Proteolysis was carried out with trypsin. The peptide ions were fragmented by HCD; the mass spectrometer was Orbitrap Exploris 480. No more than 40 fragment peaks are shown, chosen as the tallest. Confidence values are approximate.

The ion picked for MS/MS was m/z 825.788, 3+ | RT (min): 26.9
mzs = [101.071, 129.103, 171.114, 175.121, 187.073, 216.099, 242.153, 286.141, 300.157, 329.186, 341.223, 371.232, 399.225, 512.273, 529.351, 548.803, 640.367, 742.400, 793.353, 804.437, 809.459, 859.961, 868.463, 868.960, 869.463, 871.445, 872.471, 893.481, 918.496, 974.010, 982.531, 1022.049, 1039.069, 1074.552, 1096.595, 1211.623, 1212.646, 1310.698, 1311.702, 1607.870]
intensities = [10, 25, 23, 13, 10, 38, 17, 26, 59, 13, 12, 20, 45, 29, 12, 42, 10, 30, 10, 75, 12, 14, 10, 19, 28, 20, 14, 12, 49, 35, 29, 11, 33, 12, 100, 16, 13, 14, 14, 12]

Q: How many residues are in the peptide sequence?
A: 22 residues long.

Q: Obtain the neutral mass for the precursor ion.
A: The calculation (m/z − 1.00728) × 3 returns 2474.342 Da.

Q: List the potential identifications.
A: IGEVLQVEPSIVDPKEPVHFSR [99%]

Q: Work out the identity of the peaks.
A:
mz,ion
101.071,imm(Q)
171.114,b2
175.121,y1
187.073,int. GE
242.153,int. LQ
286.141,int. GEV
300.157,b3
341.223,int. VLQ
371.232,a4
399.225,b4
512.273,int. PSIVD
548.803,y9++
640.367,b6
742.400,y6
804.437,y14++
859.961,y15-H2O++
868.960,y15++
869.463,y15++ isotope
871.445,y7
918.496,y16++
974.010,y17-NH3++
982.531,y17++
1039.069,y18++
1096.595,y9
1211.623,y10
1310.698,y11
1311.702,y11 isotope
1607.870,y14

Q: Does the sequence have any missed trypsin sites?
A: Yes; the enzyme missed 1, after K15.

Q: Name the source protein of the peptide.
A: ABC transporter (DEACI_0863, A0A8S0WWD9), residues 471 to 492.

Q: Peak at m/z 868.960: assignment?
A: Peak m/z 868.960 -> y15++: the last 15 residues (EPSIVDPKEPVHFSR), charge 2+.

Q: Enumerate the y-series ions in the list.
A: y1, y6, y7, y9, y10, y11, y14, y15, y16, y17 and y18.